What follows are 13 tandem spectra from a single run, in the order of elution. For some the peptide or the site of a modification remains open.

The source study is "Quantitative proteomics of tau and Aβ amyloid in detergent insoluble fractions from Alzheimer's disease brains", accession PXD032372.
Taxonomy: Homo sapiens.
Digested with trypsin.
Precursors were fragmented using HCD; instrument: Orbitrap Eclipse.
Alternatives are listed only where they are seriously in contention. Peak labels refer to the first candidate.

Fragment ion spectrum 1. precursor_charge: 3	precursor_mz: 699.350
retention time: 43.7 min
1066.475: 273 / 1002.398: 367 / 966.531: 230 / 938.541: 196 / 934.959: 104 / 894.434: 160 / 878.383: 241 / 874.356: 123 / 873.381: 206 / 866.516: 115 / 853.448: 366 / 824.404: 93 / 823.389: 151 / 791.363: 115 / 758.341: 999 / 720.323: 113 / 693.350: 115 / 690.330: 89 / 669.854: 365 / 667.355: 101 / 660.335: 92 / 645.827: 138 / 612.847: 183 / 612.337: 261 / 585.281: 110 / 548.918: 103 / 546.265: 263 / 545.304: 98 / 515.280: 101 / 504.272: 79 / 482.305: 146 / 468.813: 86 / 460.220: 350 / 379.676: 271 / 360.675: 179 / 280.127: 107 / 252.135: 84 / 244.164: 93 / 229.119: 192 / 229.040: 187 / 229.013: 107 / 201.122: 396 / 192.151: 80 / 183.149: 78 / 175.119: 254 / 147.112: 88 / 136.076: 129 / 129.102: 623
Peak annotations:
y1 +R	175.119
y5	546.265
y7 +PD	758.341
y7(2+)	379.676
y8 +D	873.381
y9 +E	1002.398
b2 +DL	229.119
b8	853.448
b9 +I	966.531
b11(2+) +KE	612.337
b12(2+) +D	669.854
a2	201.122
a9	938.541
precursor-H2O(3+)	693.350
Peptide candidates:
#1 DLSGRPLNIKEDPDGENAR (0.90)
Species: Homo sapiens
Order not shown by the fragments: D1-L2, S3-N8, P13-D14, G15-A18

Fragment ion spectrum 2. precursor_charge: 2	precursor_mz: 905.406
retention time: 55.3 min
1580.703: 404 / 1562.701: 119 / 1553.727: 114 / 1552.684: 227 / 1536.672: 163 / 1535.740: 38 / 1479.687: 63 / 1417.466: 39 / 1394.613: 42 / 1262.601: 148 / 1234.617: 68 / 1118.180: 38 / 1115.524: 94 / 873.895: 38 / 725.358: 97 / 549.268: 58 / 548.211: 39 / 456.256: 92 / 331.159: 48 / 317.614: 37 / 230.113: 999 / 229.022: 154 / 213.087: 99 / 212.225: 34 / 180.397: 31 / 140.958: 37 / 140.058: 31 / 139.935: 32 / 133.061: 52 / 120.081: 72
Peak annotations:
y1 +N	133.061
y2 +P	230.113
y3 +T	331.159
y5 +C[Carbamidomethyl]G	548.211
b4	456.256
b7 +PGD	725.358
b11	1115.524
b12 +F	1262.601
b15 +C[Carbamidomethyl]GT	1580.703
y2-NH3	213.087
b11-H2O(2+)	549.268
b15-H2O	1562.701
F immonium	120.081
Peptide candidates:
#1 EGLRPGDTTSTFC[Carbamidomethyl]GTPN (0.90)
Species: Homo sapiens
Order not shown by the fragments: E1-R4, P5-D7, T8-T11, C13-G14

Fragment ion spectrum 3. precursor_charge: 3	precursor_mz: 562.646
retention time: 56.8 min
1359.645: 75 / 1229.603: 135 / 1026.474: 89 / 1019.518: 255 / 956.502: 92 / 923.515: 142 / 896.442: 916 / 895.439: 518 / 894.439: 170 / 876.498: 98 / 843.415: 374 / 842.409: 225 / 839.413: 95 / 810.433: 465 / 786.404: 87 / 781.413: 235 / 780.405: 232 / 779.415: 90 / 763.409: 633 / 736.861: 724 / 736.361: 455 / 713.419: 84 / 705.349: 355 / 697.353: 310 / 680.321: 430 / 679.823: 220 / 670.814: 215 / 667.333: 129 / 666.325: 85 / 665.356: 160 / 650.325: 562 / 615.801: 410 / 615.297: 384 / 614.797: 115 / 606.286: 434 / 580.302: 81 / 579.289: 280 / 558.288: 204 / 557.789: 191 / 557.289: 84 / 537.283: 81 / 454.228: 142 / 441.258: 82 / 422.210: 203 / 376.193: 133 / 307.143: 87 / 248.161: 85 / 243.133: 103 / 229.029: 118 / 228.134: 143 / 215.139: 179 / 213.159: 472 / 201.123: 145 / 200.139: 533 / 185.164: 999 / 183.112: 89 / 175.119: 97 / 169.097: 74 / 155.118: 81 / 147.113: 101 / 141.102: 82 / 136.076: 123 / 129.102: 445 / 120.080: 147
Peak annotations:
y1 +K	147.113
y2 +C[Carbamidomethyl]	307.143
y4 +SK[Carbamidomethyl]	579.289
y5 +A	650.325
y6 +L	763.409
y7 +L	876.498
y11(2+)	665.356
b6	697.353
b7 +L	810.433
b8 +L	923.515
y1-H2O	129.102
b6-NH3	680.321
a2	201.123
int(PENL)	454.228
Peptide candidates:
#1 DLKPENLLLASK[Carbamidomethyl]C[Carbamidomethyl]K (0.75)

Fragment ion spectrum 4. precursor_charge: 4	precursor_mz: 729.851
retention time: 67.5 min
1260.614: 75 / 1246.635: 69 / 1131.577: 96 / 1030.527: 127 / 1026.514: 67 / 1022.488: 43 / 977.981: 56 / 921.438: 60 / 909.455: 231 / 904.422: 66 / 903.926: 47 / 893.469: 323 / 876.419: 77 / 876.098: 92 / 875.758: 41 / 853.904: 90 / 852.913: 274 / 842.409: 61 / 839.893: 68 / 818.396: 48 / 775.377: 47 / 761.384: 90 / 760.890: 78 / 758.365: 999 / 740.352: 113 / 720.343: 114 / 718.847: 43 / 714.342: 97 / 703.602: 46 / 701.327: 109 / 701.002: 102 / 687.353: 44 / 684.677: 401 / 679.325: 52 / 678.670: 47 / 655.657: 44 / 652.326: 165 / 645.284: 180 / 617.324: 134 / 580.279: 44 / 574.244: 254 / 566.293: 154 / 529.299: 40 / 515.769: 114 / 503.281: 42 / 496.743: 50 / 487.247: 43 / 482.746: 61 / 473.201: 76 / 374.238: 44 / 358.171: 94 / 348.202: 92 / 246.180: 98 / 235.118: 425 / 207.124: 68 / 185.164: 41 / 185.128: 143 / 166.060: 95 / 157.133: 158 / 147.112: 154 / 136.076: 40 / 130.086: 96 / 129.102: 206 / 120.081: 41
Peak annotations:
y1 +K	147.112
y2 +V	246.180
y3 +Q	374.238
y4 +E	503.281
y5 +N	617.324
y7 +YL	893.469
y8 +H	1030.527
y8(2+)	515.769
y9 +T	1131.577
y9(2+)	566.293
y10 +E	1260.614
y11(2+) +I	687.353
y12(2+) +F	760.890
y13(2+) +D	818.396
y17(3+)	720.343
b2 +LA	185.128
b5 +TDK	529.299
b7 +ND	758.365
y1-H2O	129.102
y1-NH3	130.086
b7-H2O	740.352
a2	157.133
int(DKN)	358.171
int(DKND)	473.201
F immonium	120.081
Y immonium	136.076
Peptide candidates:
#1 LATDKNDP[Oxidation]HLC[Carbamidomethyl]DFIETHYLNEQVK (0.55)
#2 LATDKNDPH[Oxidation]LC[Carbamidomethyl]DFIETHYLNEQVK (0.10)
Positional isomers that this scan does not fully resolve.

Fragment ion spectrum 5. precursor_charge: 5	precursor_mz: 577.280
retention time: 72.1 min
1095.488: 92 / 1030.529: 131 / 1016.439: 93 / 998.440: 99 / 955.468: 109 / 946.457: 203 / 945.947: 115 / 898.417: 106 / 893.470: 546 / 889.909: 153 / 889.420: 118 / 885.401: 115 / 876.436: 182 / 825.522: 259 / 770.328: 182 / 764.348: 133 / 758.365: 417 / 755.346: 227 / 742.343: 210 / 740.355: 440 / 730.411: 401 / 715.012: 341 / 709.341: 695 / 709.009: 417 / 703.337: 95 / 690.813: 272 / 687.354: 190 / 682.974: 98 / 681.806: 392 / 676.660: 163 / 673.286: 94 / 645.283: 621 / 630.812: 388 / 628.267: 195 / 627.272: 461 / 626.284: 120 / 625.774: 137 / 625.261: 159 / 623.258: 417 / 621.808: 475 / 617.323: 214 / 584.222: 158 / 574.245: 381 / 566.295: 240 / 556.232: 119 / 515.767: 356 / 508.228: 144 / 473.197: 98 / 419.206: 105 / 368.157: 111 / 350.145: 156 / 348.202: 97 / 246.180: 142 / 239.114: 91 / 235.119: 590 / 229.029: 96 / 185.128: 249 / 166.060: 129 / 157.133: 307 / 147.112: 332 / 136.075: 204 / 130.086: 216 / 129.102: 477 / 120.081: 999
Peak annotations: none made
Peptide candidates: unknown

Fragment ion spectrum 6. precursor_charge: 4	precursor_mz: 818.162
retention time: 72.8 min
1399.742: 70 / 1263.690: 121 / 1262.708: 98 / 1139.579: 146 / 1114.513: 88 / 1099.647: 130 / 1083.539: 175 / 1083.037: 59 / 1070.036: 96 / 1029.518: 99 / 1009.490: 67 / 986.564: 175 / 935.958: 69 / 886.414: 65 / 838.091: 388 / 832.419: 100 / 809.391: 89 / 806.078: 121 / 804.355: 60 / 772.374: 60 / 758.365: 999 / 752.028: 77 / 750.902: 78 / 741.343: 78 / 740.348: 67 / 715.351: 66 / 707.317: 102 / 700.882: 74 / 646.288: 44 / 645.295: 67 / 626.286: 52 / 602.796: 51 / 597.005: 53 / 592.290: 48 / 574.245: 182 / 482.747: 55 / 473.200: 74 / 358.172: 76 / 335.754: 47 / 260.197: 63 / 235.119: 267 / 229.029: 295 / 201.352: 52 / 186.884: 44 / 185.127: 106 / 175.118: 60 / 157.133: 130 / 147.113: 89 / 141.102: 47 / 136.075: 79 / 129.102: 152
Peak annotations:
y1 +K	147.113
y2 +I	260.197
y8	986.564
y9 +L	1099.647
y10 +Y	1262.708
y12(2+) +TH	750.902
y17(2+)	1083.037
y18(2+) +L	1139.579
y20(3+) +PH	838.091
b2 +LA	185.127
b7	758.365
y1-H2O	129.102
b7-H2O	740.348
b7-NH3	741.343
a2	157.133
int(PH)	235.119
int(DKN)	358.172
int(DKND)	473.200
Y immonium	136.075
Peptide candidates:
#1 LATDKNDPHLC[Carbamidomethyl]DFIETHYLNEQVK[Carbamidomethyl]AIK (0.20)
#2 LATDKNDPHLC[Carbamidomethyl]DFIETHYLNE[Carbamidomethyl]QVKAIK (0.15)
Positional isomers that this scan does not fully resolve.

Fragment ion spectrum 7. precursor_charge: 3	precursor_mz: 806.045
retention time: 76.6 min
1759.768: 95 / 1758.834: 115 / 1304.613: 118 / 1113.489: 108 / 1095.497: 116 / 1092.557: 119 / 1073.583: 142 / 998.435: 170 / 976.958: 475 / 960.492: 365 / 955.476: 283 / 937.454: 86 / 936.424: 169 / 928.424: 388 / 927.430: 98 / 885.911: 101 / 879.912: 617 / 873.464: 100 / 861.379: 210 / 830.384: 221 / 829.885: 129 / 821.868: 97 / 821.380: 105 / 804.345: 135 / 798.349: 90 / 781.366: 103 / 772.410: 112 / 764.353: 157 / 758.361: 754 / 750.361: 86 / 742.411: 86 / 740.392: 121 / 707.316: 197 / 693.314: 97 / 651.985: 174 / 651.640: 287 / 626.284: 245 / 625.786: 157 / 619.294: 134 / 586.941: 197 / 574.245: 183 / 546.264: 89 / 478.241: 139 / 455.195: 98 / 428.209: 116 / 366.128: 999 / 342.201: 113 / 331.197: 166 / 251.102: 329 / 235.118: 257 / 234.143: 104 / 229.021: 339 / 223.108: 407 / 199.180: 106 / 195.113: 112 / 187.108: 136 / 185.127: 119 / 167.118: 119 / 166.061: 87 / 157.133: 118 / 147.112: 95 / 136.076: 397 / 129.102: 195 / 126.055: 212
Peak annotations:
y4	546.264
y12(2+)	781.366
y13(2+) +P	829.885
b2 +LA	185.127
b7	758.361
b8(2+) +P	428.209
b13(2+)	764.353
y13-NH3(2+)	821.380
b2-H2O	167.118
b16-NH3(2+)	927.430
a2	157.133
Y immonium	136.076
y13(2+)+i	830.384
Peptide candidates:
#1 LATDKNDPHLC[Carbamidomethyl]DFIETHYLN (0.60)

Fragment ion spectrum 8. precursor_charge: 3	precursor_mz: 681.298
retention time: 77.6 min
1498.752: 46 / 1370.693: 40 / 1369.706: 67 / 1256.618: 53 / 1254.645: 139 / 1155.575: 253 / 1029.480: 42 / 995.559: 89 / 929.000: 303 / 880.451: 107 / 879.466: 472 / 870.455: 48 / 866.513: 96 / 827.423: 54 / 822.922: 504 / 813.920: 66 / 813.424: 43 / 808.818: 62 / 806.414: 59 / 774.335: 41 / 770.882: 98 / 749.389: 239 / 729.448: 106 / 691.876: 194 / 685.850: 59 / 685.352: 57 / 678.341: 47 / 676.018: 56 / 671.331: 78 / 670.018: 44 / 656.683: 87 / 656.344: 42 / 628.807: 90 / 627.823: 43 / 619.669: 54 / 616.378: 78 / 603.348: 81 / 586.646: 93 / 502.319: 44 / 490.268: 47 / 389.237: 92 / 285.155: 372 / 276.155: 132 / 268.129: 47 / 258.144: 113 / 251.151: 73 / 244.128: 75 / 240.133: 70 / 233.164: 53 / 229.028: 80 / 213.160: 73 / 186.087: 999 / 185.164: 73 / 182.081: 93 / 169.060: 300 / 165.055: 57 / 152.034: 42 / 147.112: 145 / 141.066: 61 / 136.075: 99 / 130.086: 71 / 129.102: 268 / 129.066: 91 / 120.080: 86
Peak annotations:
y1 +K	147.112
y2 +E	276.155
b2 +KD	244.128
b7	813.424
y1-H2O	129.102
y1-NH3	130.086
y2-H2O	258.144
Peptide candidates:
#1 KDVILQ[Deamidated]DDDVDC[Carbamidomethyl]TM[Oxidation]TEK (0.40)
#2 KDVILQDDDVDC[Carbamidomethyl]TM[Oxidation]TEK at M+1 (0.10)
Deamidation and a 13C precursor both add about 1 Da.

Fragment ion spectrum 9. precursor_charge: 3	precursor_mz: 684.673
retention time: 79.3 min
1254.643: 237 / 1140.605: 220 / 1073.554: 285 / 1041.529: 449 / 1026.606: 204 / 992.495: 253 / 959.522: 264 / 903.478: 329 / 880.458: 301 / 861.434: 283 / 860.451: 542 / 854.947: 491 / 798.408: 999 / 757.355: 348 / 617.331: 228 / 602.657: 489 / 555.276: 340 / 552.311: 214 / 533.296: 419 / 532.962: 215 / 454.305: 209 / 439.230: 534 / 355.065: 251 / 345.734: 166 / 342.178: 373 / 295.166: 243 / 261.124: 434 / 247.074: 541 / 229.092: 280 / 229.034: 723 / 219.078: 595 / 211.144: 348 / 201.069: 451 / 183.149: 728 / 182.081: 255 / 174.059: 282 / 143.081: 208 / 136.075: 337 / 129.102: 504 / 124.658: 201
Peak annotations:
y1 +Y	182.081
y2 +L	295.166
y4 +PY	555.276
y6 +DK	798.408
y8 +DK	1041.529
y9 +V	1140.605
y10 +N	1254.643
y14(2+)	854.947
y15(2+) +P	903.478
y15(3+)	602.657
b2 +MD	247.074
a2	219.078
int(LNN)	342.178
int(PLNN)	439.230
Y immonium	136.075
Peptide candidates:
#1 MDPLNNINVDKDKPYLY (0.99)
Species: Homo sapiens
Order not shown by the fragments: M1-D2, L4-I7, D10-K11, D12-K13, P14-Y15

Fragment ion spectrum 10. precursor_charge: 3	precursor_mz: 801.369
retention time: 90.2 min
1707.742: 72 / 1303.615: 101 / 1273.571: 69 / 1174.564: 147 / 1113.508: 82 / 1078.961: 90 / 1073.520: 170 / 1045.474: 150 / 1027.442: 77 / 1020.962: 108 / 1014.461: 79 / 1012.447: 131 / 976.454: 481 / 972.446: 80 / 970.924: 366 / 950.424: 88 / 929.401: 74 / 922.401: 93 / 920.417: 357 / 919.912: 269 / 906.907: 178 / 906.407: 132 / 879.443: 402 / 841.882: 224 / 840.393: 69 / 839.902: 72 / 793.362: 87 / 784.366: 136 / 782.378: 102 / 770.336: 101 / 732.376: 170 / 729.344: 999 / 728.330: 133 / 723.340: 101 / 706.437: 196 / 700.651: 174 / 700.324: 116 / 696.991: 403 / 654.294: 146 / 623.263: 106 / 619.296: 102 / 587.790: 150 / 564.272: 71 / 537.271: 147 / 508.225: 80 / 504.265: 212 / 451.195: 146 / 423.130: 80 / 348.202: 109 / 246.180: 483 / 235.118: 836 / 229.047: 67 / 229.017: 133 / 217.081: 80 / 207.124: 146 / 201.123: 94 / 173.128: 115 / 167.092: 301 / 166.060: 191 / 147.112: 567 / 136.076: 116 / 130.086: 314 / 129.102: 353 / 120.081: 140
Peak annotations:
y1 +K	147.112
y2 +V	246.180
y4 +EE	504.265
y5 +D	619.296
y6 +L	732.376
y7 +F	879.443
y8 +H[Carbamidomethyl]	1073.520
y8(2+)	537.271
y9 +T	1174.564
y9(2+)	587.790
y10 +E	1303.615
y12(2+) +FL	782.378
y13(2+) +D	839.902
y14(2+) +C[Carbamidomethyl]	919.912
y15(2+) +L	976.454
y16(3+) +H	696.991
y17(3+) +P	729.344
b2 +TD	217.081
b4 +PH	451.195
b5 +L	564.272
b17(2+)	1078.961
y1-H2O	129.102
y1-NH3	130.086
int(PHL)	348.202
int(C[Carbamidomethyl]DF)	423.130
int(PHLC[Carbamidomethyl]D)	623.263
F immonium	120.081
y14(2+)+i	920.417
Peptide candidates:
#1 TDPHLC[Carbamidomethyl]DFLETH[Carbamidomethyl]FLDEEVK (0.90)
Species: Homo sapiens
Order not shown by the fragments: T1-D2, F8-L9

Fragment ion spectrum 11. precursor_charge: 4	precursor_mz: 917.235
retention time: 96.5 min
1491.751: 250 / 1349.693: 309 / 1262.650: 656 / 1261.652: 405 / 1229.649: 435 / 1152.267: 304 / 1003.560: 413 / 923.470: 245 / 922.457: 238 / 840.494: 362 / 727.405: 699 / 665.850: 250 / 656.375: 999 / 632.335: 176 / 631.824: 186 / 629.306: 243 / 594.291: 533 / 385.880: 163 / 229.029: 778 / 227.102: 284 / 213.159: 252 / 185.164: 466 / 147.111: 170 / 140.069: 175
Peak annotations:
y6	656.375
y7 +A	727.405
y8 +L	840.494
y9 +Y	1003.560
y11 +PE	1229.649
y12(2+) +T	665.850
b2 +IV	213.159
y23-H2O(2+)	1262.650
a2	185.164
int(EP)	227.102
Peptide candidates:
#1 IVISDFHLAKLEN[Deamidated]GLIKEPC[Carbamidomethyl]GTPEYLAPEVVGR (0.60)

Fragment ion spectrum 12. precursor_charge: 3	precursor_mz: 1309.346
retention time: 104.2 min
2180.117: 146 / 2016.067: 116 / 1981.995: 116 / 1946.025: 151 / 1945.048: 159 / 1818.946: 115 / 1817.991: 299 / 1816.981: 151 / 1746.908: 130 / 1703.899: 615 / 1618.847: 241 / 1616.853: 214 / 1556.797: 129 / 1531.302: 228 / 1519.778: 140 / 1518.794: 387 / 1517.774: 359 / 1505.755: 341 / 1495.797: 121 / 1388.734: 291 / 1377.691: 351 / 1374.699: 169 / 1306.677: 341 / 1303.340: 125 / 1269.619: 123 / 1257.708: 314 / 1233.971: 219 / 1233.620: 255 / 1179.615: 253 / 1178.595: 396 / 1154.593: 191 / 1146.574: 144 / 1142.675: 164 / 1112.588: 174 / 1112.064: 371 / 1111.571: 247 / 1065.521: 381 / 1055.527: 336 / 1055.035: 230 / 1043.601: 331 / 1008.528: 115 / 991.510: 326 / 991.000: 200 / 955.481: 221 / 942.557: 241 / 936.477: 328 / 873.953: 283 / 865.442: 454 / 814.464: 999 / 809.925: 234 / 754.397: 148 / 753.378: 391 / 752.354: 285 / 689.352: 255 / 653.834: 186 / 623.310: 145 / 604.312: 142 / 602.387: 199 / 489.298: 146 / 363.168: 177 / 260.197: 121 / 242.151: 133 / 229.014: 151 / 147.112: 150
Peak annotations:
y1 +K	147.112
y2 +L	260.197
y5 +SAA	489.298
y6 +L	602.387
y8 +PD	814.464
y9 +K	942.557
y10 +T	1043.601
y11 +V	1142.675
y12 +D	1257.708
y13 +M	1388.734
y14 +E	1517.774
y15 +V	1616.853
y16 +S	1703.899
y17 +I	1816.981
y18 +Q	1945.048
y19 +A	2016.067
y19(2+)	1008.528
b5	623.310
b6 +E	752.354
b7 +I	865.442
b8 +A	936.477
b9 +E	1065.521
b10 +L	1178.595
b11 +Q	1306.677
b11(2+)	653.834
b12 +A	1377.691
b12(2+)	689.352
b13 +Q	1505.755
b13(2+)	753.378
b14 +I	1618.847
b14(2+)	809.925
b15 +Q	1746.908
b15(2+)	873.953
b16(2+) +Y	955.481
b17(2+) +A	991.000
b18(2+) +Q	1055.035
b19(2+) +I	1111.571
b20-NH3(2+)	1146.574
precursor-NH3(3+)	1303.340
int(LQ)	242.151
int(QYA)	363.168
b17(2+)+i	991.510
b19(2+)+i	1112.064
y17+i	1817.991
Peptide candidates:
#1 KVHEEEIAELQAQIQYAQISVEMDVTKPDLSAALK at M+1 (0.90)
Species: Homo sapiens
Order not shown by the fragments: K1-E5, P28-D29, S31-A33

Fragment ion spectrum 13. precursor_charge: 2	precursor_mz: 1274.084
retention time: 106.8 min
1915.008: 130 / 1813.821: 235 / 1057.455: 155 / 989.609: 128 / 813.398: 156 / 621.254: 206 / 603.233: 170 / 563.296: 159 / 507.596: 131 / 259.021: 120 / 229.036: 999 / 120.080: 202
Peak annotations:
y5	563.296
y7 +SY	813.398
y9 +ED	1057.455
y16	1813.821
b6	621.254
b6-H2O	603.233
F immonium	120.080
Peptide candidates:
#1 TAFDDAIAELDTLNEDSYKDSTL (0.60)